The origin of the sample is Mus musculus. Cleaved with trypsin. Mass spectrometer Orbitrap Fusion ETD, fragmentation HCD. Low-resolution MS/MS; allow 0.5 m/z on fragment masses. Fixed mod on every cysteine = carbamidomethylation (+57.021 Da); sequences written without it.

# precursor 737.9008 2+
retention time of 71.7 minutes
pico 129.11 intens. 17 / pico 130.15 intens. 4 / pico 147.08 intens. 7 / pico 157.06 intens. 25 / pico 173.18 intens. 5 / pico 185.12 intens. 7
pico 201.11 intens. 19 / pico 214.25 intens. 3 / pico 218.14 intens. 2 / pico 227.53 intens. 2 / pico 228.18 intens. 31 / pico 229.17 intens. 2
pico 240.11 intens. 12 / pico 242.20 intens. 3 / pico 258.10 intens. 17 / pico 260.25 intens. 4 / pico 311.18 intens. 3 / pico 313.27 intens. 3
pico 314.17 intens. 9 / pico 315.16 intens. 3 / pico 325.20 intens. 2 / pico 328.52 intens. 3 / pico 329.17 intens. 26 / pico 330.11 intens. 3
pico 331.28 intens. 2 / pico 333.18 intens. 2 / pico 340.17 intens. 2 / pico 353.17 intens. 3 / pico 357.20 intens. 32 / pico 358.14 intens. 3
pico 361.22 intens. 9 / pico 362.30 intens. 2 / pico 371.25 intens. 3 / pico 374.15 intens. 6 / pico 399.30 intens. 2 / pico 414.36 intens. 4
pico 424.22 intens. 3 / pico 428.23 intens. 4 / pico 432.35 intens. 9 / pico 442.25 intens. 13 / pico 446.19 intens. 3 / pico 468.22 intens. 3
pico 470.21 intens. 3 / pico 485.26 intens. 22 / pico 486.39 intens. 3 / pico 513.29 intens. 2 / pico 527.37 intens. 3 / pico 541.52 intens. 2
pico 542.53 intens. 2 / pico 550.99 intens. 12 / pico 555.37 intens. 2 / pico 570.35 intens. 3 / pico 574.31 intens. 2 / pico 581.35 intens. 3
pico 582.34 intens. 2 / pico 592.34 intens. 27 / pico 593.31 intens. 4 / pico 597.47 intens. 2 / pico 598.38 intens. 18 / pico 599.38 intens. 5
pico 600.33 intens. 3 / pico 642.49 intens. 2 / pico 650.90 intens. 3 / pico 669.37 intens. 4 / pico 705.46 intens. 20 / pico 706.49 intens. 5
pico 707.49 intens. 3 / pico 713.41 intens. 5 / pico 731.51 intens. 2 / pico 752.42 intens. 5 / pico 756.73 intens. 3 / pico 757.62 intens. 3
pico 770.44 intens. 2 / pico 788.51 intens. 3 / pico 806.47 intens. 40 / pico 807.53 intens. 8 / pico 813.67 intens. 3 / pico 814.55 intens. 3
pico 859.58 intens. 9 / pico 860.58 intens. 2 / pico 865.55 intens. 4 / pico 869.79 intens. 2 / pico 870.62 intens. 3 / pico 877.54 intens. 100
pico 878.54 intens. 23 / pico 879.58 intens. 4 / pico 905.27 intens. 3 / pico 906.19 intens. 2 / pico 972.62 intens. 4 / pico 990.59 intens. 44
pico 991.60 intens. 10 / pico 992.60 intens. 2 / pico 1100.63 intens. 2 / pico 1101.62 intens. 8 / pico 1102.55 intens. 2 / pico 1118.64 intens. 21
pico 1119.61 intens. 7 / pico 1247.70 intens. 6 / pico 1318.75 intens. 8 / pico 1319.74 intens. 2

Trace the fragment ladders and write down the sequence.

With m/z 737.9008 and charge 2+, the precursor has a neutral mass of 1473.787 Da.

y ions: C-terminus first, starting mass water plus a proton (19.018):
y1 147.08: +128.06 = K/Q
y2 260.25: +113.17 = L/I
y3 361.22: +100.97 = T
y4 432.35: +71.13 = A
y5 592.34: +159.99 = C(+57.02)
y6 705.46: +113.12 = L/I
y7 806.47: +101.01 = T
y8 877.54: +71.07 = A
y9 990.59: +113.05 = L/I
y10 1118.64: +128.05 = K/Q
y11 1247.70: +129.06 = E
y12 1318.75: +71.05 = A
Between the last y ion and the whole peptide (MH+): 156.04 = a mass that would fit R, or G + V

b series, read from the N-terminus, beginning at a proton (1.007):
b? 157.06: +156.05 = a mass that would fit R, or G + V
b? 228.18: +71.12 = A
b? 357.20: +129.02 = E
b? 485.26: +128.06 = K/Q
b? 598.38: +113.12 = L/I
b? 669.37: +70.99 = A
b? 770.44: +101.07 = T

What the steps support is <156.05>AE(K/Q)LATLCATL(K/Q); they leave the rest open. L stands for leucine or isoleucine, which have the same mass.

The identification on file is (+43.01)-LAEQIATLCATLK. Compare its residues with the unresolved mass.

156.05 Da is (+43.01)-L, whose residues add up to 156.090.
Its calculated mass is 1473.786 Da, and the precursor gives 1473.787.

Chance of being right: 0.85
Fragment ions: y1 at 147.08; y2 at 260.25; y3 at 361.22; y4 at 432.35; y5 at 592.34; y6 at 705.46; y7 at 806.47; y8 at 877.54; y9 at 990.59; y10 at 1118.64; y11 at 1247.70; y12 at 1318.75; b1 at 157.06; b2 at 228.18; b3 at 357.20; b4 at 485.26; b5 at 598.38; b6 at 669.37; b7 at 770.44; y2-18 at 242.20; y4-18 at 414.36; y5-18 at 574.31; y7-18 at 788.51; y8-18 at 859.58; y9-18 at 972.62; y10-18 at 1100.63; y10-17 at 1101.62; y10-18(2+) at 550.99; b4-17 at 468.22; b5-17 at 581.35; b7-18 at 752.42; b8-18 at 865.55; a3 at 329.17; a5 at 570.35; a1 or y1-18 at 129.11; b3 isotope at 358.14; y3 isotope at 362.30; b4 isotope at 486.39; y5 isotope at 593.31; b5 isotope at 599.38; y6 isotope at 706.49; y7 isotope at 807.53; y8-18 isotope at 860.58; y8 isotope at 878.54; y9 isotope at 991.60; y10-17 isotope at 1102.55; y10 isotope at 1119.61; y12 isotope at 1319.74